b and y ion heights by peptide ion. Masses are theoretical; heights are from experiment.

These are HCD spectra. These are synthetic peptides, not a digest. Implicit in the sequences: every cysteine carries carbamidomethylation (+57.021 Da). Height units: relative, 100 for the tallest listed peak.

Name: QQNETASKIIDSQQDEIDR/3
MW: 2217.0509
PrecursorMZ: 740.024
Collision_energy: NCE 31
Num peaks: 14
175.119 29 y1
257.124 16 b2
290.146 15 y2
403.230 13 y3
532.273 31 y4
609.784 6 y10++
647.299 42 y5
775.358 47 y6
903.417 23 y7
981.474 5 y17++
990.449 59 y8
1105.476 100 y9
1218.560 59 y10
1331.644 19 y11

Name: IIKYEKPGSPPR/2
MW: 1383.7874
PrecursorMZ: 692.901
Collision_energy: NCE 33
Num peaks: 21
175.119 4 y1
227.175 8 b2
272.172 2 y2
355.270 4 b3
369.224 12 y3
369.716 2 y7++
434.238 1 y8++
456.257 2 y4
513.278 5 y5
515.769 9 y9++
518.334 15 b4
579.817 64 y10++
610.331 100 y6
636.359 16 y11++
647.376 7 b5
738.426 32 y7
775.471 3 b6
867.468 36 y8
1016.578 2 b9
1030.532 58 y9
1158.627 29 y10

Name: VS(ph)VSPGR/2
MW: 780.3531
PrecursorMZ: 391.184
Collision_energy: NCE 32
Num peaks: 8
175.119 20 y1
208.616 10 y4++
232.140 5 y2
267.074 8 b2
329.193 72 y3
416.225 100 y4
515.294 46 y5
682.292 9 y6

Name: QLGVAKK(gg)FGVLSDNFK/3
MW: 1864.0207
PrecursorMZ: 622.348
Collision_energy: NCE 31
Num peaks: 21
147.113 22 y1
242.150 15 b2
294.181 11 y2
299.171 5 b3
362.187 5 y6++
398.240 2 b4
408.224 17 y3
523.251 9 y4
610.283 56 y5
634.835 12 y10++
698.883 26 y11++
723.367 81 y6
729.409 2 b13++
734.401 61 y12++
783.936 12 y13++
812.446 100 y14++
822.436 20 y7
868.988 12 y15++
879.457 51 y8
1026.526 36 y9
1268.663 7 y10

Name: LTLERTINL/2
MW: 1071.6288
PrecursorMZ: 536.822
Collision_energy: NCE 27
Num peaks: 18
132.102 11 y1
215.139 62 b2
246.145 41 y2
357.711 3 b6++
359.229 2 y3
414.253 2 b7++
429.756 11 y7++
457.266 4 b4
471.274 15 b8++
480.280 6 y8++
613.367 7 b5
616.378 13 y5
714.414 11 b6
745.420 34 y6
827.499 45 b7
858.504 100 y7
941.541 17 b8
959.552 34 y8

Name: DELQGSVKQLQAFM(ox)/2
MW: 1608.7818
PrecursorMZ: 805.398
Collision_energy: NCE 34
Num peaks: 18
166.053 100 y1
245.077 67 b2
313.122 69 y2
358.161 15 b3
384.159 13 y3
486.219 5 b4
493.251 2 b9++
512.217 5 y4
543.241 4 b5
549.793 3 b10++
625.301 3 y5
649.341 4 b12++
881.455 7 y7
980.523 5 y8
985.495 11 b9
1098.579 7 b10
1124.577 11 y10
1226.638 5 b11

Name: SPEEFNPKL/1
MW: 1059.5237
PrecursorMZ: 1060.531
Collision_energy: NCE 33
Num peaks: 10
185.092 31 b2
260.197 35 y2
314.135 47 b3
357.250 100 y3
443.177 88 b4
471.293 39 y4
590.246 43 b5
618.361 19 y5
704.289 39 b6
747.404 11 y6

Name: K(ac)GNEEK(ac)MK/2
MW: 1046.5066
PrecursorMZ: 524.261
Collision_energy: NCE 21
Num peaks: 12
147.113 68 y1
228.134 60 b2
278.153 50 y2
342.177 15 b3
448.259 27 y3
471.220 23 b4
577.301 47 y4
706.344 24 y5
770.368 24 b6
820.387 100 y6
877.408 69 y7
901.408 57 b7

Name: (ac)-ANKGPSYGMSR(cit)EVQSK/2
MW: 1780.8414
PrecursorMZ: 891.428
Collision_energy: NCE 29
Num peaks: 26
147.113 16 y1
228.098 20 b2
234.145 75 y2
356.193 36 b3
362.203 49 y3
413.214 90 b4
461.272 40 y4
510.267 6 b5
590.314 58 y5
597.299 6 b6
661.296 7 b12++
713.835 9 y13++
760.362 17 b7
777.883 42 y14++
817.384 8 b8
818.375 5 b15++
834.432 19 y7
834.904 32 y15++
948.424 17 b9
1022.494 54 y9
1185.557 26 y10
1272.589 13 y11
1321.584 15 b12
1369.642 74 y12
1420.653 7 b13
1426.663 100 y13

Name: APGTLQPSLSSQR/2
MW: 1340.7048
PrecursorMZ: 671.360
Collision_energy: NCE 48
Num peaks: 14
169.097 42 b2
175.119 100 y1
226.119 38 b3
303.178 14 y2
327.166 19 b4
390.210 15 y3
440.250 4 b5
477.242 26 y4
590.326 13 y5
677.358 15 y6
774.410 90 y7
902.469 11 y8
1015.553 6 y9
1173.622 4 y11